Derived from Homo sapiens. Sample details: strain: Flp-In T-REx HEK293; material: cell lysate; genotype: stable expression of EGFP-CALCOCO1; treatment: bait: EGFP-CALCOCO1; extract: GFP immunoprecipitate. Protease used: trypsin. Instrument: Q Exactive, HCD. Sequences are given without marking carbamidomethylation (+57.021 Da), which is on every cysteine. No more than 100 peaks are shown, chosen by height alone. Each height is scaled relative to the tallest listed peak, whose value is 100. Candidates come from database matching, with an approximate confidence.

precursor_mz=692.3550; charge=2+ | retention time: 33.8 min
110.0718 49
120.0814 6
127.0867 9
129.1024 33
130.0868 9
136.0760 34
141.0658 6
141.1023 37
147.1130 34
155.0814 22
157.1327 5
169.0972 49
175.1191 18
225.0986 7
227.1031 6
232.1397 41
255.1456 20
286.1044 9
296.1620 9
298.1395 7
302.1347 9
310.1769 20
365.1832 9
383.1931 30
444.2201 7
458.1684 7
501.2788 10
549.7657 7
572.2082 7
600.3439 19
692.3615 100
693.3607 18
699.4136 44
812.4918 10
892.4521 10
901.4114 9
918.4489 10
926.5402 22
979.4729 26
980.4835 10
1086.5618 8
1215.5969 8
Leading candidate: [+26.0157]-AAECNIVVTQPR
ID confidence: high, 90%
Alternatives: none in contention
Modified residues: an acetaldehyde adduct on the N-terminus | Monoisotopic mass: 1382.6976 Da | Matched intensity: 33% | Backbone bonds with an ion: 8 of 11 | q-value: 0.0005 | Neutral mass: 1382.695 Da | Residues the ladder does not order: A1-A2, T9-P11
Fragment ions:
169.0972 b2
699.4136 y6
141.1023 a2
926.5402 y8
255.1456 y2-NH3
600.3439 y5
175.1191 y1
501.2788 y4
812.4918 y7
1215.5969 y10
1086.5618 y9
298.1395 b3
458.1684 b4
572.2082 b5